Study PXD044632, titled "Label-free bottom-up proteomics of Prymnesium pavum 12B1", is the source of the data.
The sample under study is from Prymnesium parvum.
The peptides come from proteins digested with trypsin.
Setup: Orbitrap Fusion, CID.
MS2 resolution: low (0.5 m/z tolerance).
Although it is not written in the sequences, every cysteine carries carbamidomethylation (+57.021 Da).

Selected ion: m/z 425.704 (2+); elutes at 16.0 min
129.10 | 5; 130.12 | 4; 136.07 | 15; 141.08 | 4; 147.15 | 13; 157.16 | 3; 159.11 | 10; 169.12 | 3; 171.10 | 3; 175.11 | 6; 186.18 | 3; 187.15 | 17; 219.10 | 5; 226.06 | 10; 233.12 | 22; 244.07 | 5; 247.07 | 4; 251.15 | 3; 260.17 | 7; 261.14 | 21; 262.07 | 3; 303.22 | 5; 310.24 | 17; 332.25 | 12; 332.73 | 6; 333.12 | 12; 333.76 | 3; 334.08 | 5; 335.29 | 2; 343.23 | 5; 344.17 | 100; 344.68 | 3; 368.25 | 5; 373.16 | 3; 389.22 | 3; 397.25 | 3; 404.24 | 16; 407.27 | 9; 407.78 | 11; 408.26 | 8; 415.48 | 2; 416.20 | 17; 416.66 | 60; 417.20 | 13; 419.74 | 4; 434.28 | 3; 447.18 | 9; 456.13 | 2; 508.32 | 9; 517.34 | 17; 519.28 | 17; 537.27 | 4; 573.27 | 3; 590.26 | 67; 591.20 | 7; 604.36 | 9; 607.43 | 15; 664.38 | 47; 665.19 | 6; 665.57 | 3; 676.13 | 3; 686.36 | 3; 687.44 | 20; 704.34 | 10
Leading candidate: YPADTAGR
Posterior probability: 0.99
Close rivals: -
PTMs: none | Molecular formula: C36H55N11O13 | Theoretical neutral mass: 849.3981 Da | Backbone bonds with an ion: 6 of 7 | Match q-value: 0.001 | Order taken from the database: A6-G7
Peak annotations: y1+ (175.11), y3+ (303.22), y4+ (404.24), y5+ (519.28), y5++ (260.17), y6+ (590.26), y7+ (687.44), y7++ (344.17), b2+ (261.14), b3+ (332.25), b4+ (447.18), y1-H2O+ (157.16), y6-NH3+ (573.27), a2+ (233.12), precursor-H2O++ (416.66), y6+ 13C (591.20)